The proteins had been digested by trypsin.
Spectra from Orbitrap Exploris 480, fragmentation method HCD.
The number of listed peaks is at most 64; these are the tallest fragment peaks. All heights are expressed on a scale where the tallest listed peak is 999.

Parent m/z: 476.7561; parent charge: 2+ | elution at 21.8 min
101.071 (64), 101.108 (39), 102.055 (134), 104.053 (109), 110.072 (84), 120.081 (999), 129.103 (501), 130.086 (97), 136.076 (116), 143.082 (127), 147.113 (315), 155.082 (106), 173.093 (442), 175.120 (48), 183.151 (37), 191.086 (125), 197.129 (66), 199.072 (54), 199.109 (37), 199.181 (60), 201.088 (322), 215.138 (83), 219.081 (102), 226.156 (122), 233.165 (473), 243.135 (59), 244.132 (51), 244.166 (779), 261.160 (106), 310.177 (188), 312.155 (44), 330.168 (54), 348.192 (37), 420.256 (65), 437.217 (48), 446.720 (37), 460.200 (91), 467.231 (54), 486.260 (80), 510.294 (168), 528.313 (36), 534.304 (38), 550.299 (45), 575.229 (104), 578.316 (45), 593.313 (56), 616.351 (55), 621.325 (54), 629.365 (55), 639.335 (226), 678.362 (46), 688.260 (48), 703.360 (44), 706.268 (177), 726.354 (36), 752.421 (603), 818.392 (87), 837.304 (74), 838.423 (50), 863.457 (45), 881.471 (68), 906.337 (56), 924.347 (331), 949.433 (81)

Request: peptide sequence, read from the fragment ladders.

Precursor m/z 476.7561, charge 2+, neutral mass 951.498 Da.

Start at 19.018 (water plus a proton) and follow the y series from the C-terminus:
y1 147.113: +128.095 = K
y2 310.177: +163.064 = Y
y4 510.294: +200.117 = a gap, perhaps L/I + S, or T + V
y5 639.335: +129.041 = E
y6 752.421: +113.086 = L/I
y7 881.471: +129.050 = E
From the final y ion to the whole peptide (MH+): 71.03 = A

What the steps support is AELE[200.117 Da]YK; they leave the rest open. L stands for leucine or isoleucine, which have the same mass.

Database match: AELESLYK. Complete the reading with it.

- SL: calculated 200.116, observed 200.117
Total: 951.491 Da calculated, 951.498 Da from the precursor.

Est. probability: 0.99
Annotated peaks: 147.113: y1+, 310.177: y2+, 510.294: y4+, 639.335: y5+, 752.421: y6+, 881.471: y7+, 201.088: b2+, 129.103: y1-H2O+, 130.086: y1-NH3+, 621.325: y5-H2O+, 863.457: y7-H2O+, 173.093: a2+, 312.155: int LES-H2O, 330.168: int LES, 101.108: K immonium, 102.055: E immonium, 136.076: Y immonium